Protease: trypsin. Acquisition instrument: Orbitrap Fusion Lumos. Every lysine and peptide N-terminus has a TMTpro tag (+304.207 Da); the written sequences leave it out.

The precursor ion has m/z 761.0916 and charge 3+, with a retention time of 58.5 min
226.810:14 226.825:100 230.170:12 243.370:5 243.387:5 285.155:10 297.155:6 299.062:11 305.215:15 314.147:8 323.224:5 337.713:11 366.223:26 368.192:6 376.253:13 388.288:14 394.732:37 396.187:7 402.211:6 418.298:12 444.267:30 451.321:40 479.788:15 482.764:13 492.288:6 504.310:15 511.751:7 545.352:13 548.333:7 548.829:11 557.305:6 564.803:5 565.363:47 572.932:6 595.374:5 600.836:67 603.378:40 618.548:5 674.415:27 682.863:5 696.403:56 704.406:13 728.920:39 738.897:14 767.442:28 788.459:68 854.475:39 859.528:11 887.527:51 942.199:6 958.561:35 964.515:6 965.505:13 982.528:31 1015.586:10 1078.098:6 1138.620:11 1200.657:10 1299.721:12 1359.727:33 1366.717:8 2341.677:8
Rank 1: AGAVAGGVAGQGVQSAMNK
Confidence: confident, 99%
Calculated monoisotopic mass: 2280.2505 Da; Precursor mass error: +1.1 ppm; Explained intensity: 51%; Bonds covered: 16 of 18; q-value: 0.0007; Termini: one end was not made by the enzyme; Residues whose order the peaks leave open: G2-A3
What each peak is: 285.155 internal-QGV; 305.215 tag ion; 314.147 internal-AGQG; 376.253 b1; 451.321 y1; 482.764 y6-18(2+); 504.310 b3; 548.333 y2-17; 565.363 y2; 603.378 b4; 674.415 b5; 696.403 y3; 738.897 y12-17(2+); 767.442 y4; 788.459 b7; 854.475 y5; 859.528 a8; 887.527 b8; 958.561 b9; 964.515 y6-18; 965.505 y6-17; 982.528 y6; 1015.586 b10; 1138.620 y8; 1200.657 b12